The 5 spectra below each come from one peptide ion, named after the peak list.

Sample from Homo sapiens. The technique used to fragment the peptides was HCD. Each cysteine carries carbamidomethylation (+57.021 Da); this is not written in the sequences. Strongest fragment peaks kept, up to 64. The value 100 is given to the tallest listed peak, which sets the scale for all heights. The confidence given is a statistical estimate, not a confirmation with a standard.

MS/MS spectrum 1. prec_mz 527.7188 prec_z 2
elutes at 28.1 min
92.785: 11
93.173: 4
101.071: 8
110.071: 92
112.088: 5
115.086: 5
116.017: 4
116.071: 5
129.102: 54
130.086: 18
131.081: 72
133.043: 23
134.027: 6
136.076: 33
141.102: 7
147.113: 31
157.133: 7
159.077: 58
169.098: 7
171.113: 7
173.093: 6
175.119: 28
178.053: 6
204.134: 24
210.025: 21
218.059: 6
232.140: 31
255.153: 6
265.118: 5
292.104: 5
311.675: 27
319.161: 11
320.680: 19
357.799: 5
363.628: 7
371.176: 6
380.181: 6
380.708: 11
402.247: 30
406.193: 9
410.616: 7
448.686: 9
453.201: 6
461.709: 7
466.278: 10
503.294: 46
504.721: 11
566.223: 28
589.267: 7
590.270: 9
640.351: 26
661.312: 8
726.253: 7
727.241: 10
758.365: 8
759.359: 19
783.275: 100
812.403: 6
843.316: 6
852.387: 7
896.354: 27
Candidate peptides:
1. SALGCCSDGK | 99%
Explained peaks: {"147.11": "y1", "204.13": "y2", "319.16": "y3", "406.19": "y4", "566.22": "y5", "726.25": "y6", "363.63": "y6^2", "783.28": "y7", "896.35": "y8", "448.69": "y8^2", "159.08": "b2", "129.10": "y1-H2O", "130.09": "y1-NH3", "131.08": "a2", "133.04": "imm C(cam)"}

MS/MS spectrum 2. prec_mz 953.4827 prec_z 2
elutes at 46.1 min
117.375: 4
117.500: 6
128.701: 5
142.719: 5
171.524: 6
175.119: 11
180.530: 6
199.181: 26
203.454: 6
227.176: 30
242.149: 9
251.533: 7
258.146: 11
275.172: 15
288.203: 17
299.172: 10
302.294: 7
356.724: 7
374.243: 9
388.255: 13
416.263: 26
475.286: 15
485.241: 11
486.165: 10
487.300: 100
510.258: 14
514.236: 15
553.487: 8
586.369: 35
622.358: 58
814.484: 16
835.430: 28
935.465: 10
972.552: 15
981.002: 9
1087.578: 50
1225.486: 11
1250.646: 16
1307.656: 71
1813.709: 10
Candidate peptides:
1. IIADN(deam)AGYDSADLVAQLR | 95%
Explained peaks: {"175.12": "y1", "288.20": "y2", "416.26": "y3", "487.30": "y4", "586.37": "y5", "814.48": "y7", "972.55": "y9", "1087.58": "y10", "1250.65": "y11", "1307.66": "y12", "227.18": "b2", "510.26": "b5-H2O", "199.18": "a2", "242.15": "int. QL", "299.17": "int. VAQ"}

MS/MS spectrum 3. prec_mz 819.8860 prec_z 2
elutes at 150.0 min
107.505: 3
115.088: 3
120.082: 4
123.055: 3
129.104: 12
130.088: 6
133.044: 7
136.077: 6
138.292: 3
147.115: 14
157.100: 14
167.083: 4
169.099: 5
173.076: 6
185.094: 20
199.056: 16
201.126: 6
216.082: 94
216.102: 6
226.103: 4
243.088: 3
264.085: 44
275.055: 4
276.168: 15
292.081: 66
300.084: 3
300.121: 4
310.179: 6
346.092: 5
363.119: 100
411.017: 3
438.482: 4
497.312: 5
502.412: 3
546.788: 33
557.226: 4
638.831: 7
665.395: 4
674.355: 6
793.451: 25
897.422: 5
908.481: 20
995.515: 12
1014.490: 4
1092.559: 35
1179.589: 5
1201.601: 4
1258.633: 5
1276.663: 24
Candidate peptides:
1. CMAPSPSN(deam)GAELLYK | 99%
Explained peaks: {"147.12": "y1", "310.18": "y2", "665.40": "y5", "793.45": "y7", "908.48": "y8", "995.52": "y9", "1092.56": "y10", "546.79": "y10^2", "1179.59": "y11", "1276.66": "y12", "638.83": "y12^2", "674.36": "y13^2", "292.08": "b2", "363.12": "b3", "129.10": "y1-H2O", "130.09": "y1-NH3", "1258.63": "y12-H2O", "133.04": "a1", "264.09": "a2", "157.10": "int. PS-CO", "167.08": "int. PS-H2O", "169.10": "int. AP", "185.09": "int. PS", "300.12": "int. PSN(deam)", "557.23": "int. PSN(deam)GAE", "136.08": "imm Y"}

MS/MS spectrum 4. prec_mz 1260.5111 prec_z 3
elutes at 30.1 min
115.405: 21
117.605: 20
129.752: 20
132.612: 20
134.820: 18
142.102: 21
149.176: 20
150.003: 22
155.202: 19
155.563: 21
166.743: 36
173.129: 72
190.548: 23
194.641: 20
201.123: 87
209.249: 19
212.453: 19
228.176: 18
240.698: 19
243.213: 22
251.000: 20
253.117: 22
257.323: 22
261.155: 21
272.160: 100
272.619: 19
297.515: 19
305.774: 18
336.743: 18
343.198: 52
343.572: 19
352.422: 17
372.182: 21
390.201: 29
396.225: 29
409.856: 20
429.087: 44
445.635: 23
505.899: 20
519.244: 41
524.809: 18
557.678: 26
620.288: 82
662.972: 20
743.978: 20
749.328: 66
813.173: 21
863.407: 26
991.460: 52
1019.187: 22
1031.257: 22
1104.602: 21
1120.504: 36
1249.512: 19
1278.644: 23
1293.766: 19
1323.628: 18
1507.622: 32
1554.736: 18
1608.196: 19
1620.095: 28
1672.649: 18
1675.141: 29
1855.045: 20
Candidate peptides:
1. SLAAAQEEDHEDQTDTEGEDTEEEEELETEENK | 90%
Explained peaks: {"261.16": "y2", "390.20": "y3", "519.24": "y4", "620.29": "y5", "749.33": "y6", "991.46": "y8", "1120.50": "y9", "1507.62": "y12", "201.12": "b2", "272.16": "b3", "343.20": "b4", "372.18": "y3-H2O", "1675.14": "y28-NH3^2", "396.23": "b5-H2O", "173.13": "a2"}

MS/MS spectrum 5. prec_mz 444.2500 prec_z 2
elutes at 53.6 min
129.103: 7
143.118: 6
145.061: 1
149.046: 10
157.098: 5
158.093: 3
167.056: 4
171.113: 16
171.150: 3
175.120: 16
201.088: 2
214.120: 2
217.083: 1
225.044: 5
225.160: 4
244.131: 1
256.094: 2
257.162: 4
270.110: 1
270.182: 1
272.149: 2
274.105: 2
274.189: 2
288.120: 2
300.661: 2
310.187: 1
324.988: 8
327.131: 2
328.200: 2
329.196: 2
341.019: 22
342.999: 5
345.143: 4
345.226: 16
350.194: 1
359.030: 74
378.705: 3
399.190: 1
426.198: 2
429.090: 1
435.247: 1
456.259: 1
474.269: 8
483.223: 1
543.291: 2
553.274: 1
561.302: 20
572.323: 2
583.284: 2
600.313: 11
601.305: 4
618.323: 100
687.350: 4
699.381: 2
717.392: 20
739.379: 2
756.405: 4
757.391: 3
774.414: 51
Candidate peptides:
1. LGVGSEAVR | 99%
Explained peaks: {"175.12": "y1", "274.19": "y2", "345.23": "y3", "474.27": "y4", "561.30": "y5", "618.32": "y6", "717.39": "y7", "774.41": "y8", "171.11": "b2", "270.18": "b3", "158.09": "y1-NH3", "257.16": "y2-NH3", "328.20": "y3-NH3", "456.26": "y4-H2O", "543.29": "y5-H2O", "272.15": "y5-H2O^2", "600.31": "y6-H2O", "300.66": "y6-H2O^2", "699.38": "y7-H2O", "350.19": "y7-H2O^2", "756.41": "y8-H2O", "757.39": "y8-NH3", "378.71": "y8-H2O^2", "143.12": "a2", "435.25": "p-H2O^2", "129.10": "int. GV-CO", "145.06": "int. GS", "157.10": "int. GV", "201.09": "int. EA", "214.12": "int. GVG", "217.08": "int. SE", "244.13": "int. VGS", "256.09": "int. GSE-H2O", "270.11": "int. SEA-H2O", "274.11": "int. GSE", "288.12": "int. SEA", "345.14": "int. GSEA"}